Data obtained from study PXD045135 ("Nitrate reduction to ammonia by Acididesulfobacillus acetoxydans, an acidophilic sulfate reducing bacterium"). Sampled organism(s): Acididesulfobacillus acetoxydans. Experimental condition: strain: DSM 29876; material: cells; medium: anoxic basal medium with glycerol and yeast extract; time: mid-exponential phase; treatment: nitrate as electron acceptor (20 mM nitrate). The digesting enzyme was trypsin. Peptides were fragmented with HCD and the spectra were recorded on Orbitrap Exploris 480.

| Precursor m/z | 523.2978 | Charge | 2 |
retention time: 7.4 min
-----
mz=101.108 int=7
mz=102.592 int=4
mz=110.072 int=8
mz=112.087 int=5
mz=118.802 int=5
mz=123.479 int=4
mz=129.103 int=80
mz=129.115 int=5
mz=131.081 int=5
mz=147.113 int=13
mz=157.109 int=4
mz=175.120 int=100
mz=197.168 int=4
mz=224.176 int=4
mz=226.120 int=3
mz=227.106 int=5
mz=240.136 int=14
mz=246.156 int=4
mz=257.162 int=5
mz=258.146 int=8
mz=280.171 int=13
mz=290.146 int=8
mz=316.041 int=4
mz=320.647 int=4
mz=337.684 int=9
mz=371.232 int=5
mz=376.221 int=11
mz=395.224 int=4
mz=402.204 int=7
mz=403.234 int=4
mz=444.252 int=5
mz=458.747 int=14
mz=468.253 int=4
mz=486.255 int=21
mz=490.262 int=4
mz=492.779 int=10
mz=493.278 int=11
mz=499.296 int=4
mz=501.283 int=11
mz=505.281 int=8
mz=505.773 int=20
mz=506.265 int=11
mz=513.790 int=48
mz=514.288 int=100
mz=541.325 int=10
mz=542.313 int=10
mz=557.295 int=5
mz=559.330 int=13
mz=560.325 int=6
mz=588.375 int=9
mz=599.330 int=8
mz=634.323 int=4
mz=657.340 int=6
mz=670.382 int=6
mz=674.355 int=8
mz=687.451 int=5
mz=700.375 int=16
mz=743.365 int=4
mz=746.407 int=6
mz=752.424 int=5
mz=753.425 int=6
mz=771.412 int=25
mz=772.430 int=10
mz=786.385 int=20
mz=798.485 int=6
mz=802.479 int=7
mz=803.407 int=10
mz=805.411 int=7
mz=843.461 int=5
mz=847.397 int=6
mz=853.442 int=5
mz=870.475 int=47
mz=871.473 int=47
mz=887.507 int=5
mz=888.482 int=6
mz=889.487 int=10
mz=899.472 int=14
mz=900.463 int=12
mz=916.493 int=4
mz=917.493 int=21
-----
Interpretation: KDDVVLTQK (fairly confident)
PTMs: none | Elemental formula: C45H80N12O16 | Mass error: -0.5 ppm | Bond coverage: 8 of 8 | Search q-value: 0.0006 | Protein: 2Fe-2S ferredoxin-type iron-sulfur binding domain protein (DEACI_0771, A0A8S0XXD4) | Taxon: Acididesulfobacillus acetoxydans | Precursor neutral mass: 1044.581 Da
Identified fragments: precursor-H2O++ 514.288 | y1-H2O+ 129.103 | b7+ 771.412 | y8+ 917.493 | b8+ 899.472 | y1+ 147.113 | y8-NH3+ 900.463 | y3+ 376.221 | y5+ 588.375 | y2-NH3+ 258.146 | y7+ 802.479 | a1+ 101.108 | b6+ 670.382 | b7-H2O+ 753.425 | y2-H2O+ 257.162 | b5+ 557.295 | y6+ 687.451 | b2-NH3+ 227.106 | b2-H2O+ 226.120
Likely co-fragmented peptide: KLEDLRDR, charge 2, m/z 522.79; its peaks: y1+ 175.120 | y2+ 290.146 | b3+ 371.232 | b4+ 486.255 | y4+ 559.330 | y6+ 803.407 | b7+ 870.475 | y7+ 916.493